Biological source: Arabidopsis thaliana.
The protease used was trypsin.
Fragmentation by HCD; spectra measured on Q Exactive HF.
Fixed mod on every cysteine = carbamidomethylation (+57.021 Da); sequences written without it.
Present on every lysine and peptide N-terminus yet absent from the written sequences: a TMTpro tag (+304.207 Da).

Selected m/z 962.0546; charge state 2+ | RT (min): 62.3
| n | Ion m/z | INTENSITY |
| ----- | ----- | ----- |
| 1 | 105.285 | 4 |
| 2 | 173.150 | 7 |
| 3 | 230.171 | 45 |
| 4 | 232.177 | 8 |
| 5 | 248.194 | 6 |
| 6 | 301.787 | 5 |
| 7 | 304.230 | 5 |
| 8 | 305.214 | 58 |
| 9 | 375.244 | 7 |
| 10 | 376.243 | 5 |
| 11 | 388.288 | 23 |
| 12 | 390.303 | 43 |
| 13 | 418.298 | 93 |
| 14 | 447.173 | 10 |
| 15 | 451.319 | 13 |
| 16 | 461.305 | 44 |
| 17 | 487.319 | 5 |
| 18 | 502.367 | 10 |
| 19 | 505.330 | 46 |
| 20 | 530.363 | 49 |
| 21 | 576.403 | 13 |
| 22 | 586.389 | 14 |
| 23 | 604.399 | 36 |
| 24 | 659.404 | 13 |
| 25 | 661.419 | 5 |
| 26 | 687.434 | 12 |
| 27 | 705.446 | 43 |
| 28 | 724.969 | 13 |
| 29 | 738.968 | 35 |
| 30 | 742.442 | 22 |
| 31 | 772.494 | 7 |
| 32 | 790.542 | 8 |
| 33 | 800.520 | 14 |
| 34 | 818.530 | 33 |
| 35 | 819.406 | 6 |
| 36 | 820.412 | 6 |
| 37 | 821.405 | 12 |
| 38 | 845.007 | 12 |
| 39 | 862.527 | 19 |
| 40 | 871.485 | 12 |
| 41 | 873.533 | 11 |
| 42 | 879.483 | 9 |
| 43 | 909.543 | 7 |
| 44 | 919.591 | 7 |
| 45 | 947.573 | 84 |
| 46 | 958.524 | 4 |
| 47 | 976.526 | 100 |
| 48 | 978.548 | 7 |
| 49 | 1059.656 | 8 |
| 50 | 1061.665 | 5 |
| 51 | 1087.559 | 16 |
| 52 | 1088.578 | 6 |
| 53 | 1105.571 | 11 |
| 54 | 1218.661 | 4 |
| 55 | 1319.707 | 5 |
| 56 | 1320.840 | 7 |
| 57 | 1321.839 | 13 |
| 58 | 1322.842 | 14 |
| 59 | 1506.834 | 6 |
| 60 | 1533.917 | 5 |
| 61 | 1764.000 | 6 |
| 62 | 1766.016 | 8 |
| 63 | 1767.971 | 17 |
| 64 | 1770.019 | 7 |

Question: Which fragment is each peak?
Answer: 976.526 = y6 | 418.298 = b1 | 947.573 = b6 | 305.214 = whole tag | 530.363 = PK internal | 505.330 = b2 | 390.303 = a1 | 705.446 = b4 | 604.399 = b3 | 738.968 = b8(2+) | 818.530 = b5 | 742.442 = PKPD internal | 1087.559 = y7-H2O | 586.389 = b3-H2O | 800.520 = b5-H2O | 659.404 = EPK internal | 576.403 = a3 | 845.007 = b10(2+) | 871.485 = PKPDE internal | 687.434 = b4-H2O | 1105.571 = y7 | 502.367 = PK-CO internal | 447.173 = y4 | 772.494 = LEPK internal | 487.319 = b2-H2O | 1319.707 = y9 | 1218.661 = y8 | 958.524 = y6-H2O

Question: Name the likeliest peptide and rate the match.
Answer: ISVTLEPKPDES (0.99)